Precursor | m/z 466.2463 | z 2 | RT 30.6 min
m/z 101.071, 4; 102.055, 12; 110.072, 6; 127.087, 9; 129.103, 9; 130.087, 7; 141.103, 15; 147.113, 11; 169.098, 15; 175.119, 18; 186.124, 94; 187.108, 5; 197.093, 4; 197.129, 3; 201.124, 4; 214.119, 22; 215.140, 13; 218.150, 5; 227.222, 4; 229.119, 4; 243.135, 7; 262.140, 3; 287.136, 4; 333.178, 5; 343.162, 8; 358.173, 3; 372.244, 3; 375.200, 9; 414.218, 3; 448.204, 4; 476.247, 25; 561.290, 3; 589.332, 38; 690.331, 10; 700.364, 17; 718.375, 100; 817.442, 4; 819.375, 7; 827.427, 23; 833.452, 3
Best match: NVELTAER
Match confidence: very strong
Modified residues: none
Calculated monoisotopic mass: 930.4771 Da
Error: +1.1 ppm
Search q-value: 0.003
Measured neutral mass: 930.478 Da
Peptide ends: one end was not made by the enzyme
Interpreted peaks: 102.055 = imm. E, 175.119 = y1, 186.124 = a2, 197.093 = b2-NH3, 197.129 = LT-H2O internal, 201.124 = VE-CO internal, 214.119 = b2, 215.140 = LT internal, 229.119 = VE internal, 243.135 = EL internal, 287.136 = y2-NH3, 343.162 = b3, 358.173 = y3-NH3, 375.200 = y3, 476.247 = y4, 589.332 = y5, 700.364 = y6-H2O, 718.375 = y6, 817.442 = y7

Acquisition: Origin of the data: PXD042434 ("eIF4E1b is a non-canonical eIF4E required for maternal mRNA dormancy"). Sample organism: Danio rerio. Enzymatic digestion was performed using trypsin. Which fragmentation method? HCD.